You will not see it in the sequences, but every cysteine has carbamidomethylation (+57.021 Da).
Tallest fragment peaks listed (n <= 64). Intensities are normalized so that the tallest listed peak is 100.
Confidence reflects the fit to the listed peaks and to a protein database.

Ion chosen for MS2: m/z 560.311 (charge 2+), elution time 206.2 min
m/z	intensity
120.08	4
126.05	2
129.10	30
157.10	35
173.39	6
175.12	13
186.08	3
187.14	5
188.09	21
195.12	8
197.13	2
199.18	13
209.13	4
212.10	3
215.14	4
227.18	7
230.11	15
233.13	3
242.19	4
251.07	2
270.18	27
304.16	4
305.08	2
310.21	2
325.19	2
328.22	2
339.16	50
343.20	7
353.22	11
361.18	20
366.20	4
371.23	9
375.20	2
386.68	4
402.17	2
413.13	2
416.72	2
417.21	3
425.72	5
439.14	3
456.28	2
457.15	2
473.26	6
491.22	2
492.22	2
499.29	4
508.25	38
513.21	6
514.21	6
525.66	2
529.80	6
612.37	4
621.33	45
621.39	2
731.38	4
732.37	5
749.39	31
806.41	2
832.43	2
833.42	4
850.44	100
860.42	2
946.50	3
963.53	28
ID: (+43.01)-LITQLFGER (80%); (+43.01)-LLTQLFGER (10%)
Precursor neutral mass: 1118.607 Da
Interpreted peaks, assuming the first:
y1	175.12
y2	304.16
y3	361.18
y4	508.25
y5	621.33
y6	749.39
y6^2	375.20
y7	850.44
y7^2	425.72
y8	963.53
b1	157.10
b2	270.18
b3	371.23
b4	499.29
b5	612.37
y4-NH3	491.22
y6-H2O	731.38
y6-NH3	732.37
y6-H2O^2	366.20
y7-H2O	832.43
y7-NH3	833.42
y7-H2O^2	416.72
y7-NH3^2	417.21
y8-NH3	946.50
y8-H2O^2	473.26
b3-H2O	353.22
a1	129.10
a2	242.19
int. IT-CO	187.14
int. IT-H2O	197.13
int. TQ-H2O	212.10
int. IT	215.14
int. TQ	230.11
int. ITQ-H2O	325.19
int. ITQ	343.20
int. ITQL	456.28
F immonium	120.08

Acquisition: Sample conditions: organism: human gut microbiota; material: fecal microbes (stool). The proteins underwent trypsin digestion. Spectra from Orbitrap Fusion, fragmentation method HCD.